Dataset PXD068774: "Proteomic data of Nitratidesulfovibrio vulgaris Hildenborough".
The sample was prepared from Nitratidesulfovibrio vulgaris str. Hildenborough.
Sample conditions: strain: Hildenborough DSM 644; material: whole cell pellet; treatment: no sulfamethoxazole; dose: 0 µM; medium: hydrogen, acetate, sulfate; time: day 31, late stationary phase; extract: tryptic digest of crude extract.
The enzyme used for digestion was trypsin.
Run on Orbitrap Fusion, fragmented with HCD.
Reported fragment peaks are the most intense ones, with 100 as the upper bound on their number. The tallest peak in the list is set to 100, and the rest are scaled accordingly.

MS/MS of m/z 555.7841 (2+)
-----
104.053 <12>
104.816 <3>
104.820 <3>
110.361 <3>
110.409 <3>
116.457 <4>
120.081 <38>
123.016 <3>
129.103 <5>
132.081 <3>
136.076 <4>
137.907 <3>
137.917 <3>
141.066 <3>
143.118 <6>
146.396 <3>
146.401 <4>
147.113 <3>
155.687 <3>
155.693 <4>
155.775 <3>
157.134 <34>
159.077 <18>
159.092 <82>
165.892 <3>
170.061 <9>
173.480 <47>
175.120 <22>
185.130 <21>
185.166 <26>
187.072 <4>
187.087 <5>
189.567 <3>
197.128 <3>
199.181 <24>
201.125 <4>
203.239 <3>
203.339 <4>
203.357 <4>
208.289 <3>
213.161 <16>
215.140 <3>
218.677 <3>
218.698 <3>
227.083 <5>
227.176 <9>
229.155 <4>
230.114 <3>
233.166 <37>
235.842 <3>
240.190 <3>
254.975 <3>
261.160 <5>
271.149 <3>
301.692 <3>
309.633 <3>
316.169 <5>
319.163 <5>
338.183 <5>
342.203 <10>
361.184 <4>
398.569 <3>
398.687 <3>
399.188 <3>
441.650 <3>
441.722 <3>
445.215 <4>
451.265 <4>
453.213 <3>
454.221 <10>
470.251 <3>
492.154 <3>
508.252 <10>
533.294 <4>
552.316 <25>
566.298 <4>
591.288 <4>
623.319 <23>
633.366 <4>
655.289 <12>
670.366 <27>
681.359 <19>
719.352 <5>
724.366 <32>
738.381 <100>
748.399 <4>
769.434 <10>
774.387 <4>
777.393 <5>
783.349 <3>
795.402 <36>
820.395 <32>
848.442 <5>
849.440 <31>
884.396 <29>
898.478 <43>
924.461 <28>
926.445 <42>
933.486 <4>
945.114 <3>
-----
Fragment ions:
y1 +R: 175.120
y3 +YD: 453.213
y4 +L: 566.298
y5 +G: 623.319
y6 +T: 724.366
y7 +A: 795.402
y8 +M: 926.445
b2 +AL: 185.130
b3 +M: 316.169
y7-H2O: 777.393
b5-H2O: 470.251
a2: 157.134
ATG internal: 230.114
M immonium: 104.053
Y immonium: 136.076
Top candidate: ALMATGLYDR
Conf.: 99%
Theoretical neutral mass: 1109.5539 Da; Share of listed intensity explained: 22%; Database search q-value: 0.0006; Organism: Nitratidesulfovibrio vulgaris; Stretches of unproven order: A1-L2, Y8-D9